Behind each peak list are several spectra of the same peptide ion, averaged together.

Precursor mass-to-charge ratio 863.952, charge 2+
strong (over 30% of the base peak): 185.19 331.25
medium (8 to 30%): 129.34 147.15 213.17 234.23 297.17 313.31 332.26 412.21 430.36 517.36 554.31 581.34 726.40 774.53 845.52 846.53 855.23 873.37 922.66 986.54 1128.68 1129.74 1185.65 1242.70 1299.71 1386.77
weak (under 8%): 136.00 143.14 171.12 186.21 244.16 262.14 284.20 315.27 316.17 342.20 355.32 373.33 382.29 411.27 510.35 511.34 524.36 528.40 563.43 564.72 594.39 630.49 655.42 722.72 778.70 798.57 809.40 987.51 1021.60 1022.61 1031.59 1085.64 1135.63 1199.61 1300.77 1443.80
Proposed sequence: LGLGSGGGPGEAGSLSVPSK
Reliability: near certain, 99%
Runners-up: none found
Intensity explained: 55% | Bonds covered: 16 of 19
Peaks accounted for:
a2	143.14
y1	147.15
b2	171.12
y2	234.23
b3	284.20
a4	313.31
y3	331.25
b5-17	411.27
y4	430.36
y5	517.36
b7-18	524.36
b8-18	581.34
y6	630.49
y8	774.53
y19-18^2+	798.57
y9	845.52
y9 M+1	846.53
p-18^2+	855.23
y11	1031.59
y12	1128.68
y12 M+1	1129.74
y13	1185.65
y14	1242.70
y15	1299.71
y15 M+1	1300.77
y16	1386.77
y17	1443.80

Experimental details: The sample was prepared from Zea mays. Spectra were acquired by HCD fragmentation. Fragment masses are of low resolution, good to about 0.5 m/z.